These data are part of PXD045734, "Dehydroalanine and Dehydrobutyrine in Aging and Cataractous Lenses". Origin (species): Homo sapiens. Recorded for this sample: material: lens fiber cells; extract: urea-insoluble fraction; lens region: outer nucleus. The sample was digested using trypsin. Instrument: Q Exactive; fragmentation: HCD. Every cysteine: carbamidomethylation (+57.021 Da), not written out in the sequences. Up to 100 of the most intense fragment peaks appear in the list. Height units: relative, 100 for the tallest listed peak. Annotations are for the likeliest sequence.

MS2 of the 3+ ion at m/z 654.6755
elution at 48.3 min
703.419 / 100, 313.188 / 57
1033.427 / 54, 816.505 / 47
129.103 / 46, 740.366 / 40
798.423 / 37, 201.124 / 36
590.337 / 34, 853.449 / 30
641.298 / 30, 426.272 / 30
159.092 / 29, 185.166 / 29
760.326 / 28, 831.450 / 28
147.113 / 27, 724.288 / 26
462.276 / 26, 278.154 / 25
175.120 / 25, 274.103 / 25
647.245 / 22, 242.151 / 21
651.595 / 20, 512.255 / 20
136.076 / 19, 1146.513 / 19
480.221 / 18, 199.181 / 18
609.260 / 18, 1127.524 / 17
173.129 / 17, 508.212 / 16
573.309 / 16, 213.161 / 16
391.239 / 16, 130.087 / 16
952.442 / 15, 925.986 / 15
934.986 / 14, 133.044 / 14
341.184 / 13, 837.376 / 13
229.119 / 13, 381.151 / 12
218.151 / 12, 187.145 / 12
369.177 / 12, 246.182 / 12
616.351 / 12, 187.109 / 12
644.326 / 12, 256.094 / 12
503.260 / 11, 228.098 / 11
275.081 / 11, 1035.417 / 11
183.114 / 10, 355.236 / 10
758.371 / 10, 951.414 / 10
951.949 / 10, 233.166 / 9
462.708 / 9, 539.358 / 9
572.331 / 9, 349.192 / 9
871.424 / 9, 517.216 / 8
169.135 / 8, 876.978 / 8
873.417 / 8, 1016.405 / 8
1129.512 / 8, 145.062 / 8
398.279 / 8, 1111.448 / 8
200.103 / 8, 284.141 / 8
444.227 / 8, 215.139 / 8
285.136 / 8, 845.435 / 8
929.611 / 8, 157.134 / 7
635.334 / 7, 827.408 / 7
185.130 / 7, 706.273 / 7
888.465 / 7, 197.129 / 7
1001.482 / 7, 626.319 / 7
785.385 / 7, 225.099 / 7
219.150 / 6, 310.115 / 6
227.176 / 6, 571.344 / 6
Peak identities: y1-H2O 129.103; y1-NH3 130.087; imm C(cam) 133.044; a2 145.062; y1 147.113; b3-H2O 256.094; b3 274.103; y2 278.154; internal IQA 313.188; internal IIQ 355.236; b4-H2O 369.177; y3 391.239; internal IIQA 426.272; internal QAIM 444.227; y4 462.276; b9-H2O++ 508.212; b9++ 517.216; y5-NH3 573.309; y5 590.337; b6-H2O 626.319; b6 644.326; y6 703.419; b7-H2O 740.366; b7 758.371; y7 816.505; b9-NH3 1016.405; b9 1033.427; b10 1146.513
First choice: DGTIKENCDLIIQAIMK
ID confidence: near certain, 99%
Monoisotopic mass: 1960.9962 Da
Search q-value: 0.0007
Organism: Homo sapiens
Observed mass: 1961.005 Da
Order not fixed by the main ion series: D1-T3, I4-E6, C8-D9
Further peaks fit a co-eluting peptide: DHGAVEDLGGCLVEYMAK, 3+, precursor 655.30. Ions: y2 218.151; b3 310.115; y3 349.192; b4 381.151; b5 480.221; y4 512.255; y5 641.298; b7 724.288; b8 837.376; y7 853.449; b10 951.414; b11 1111.448; y10 1127.524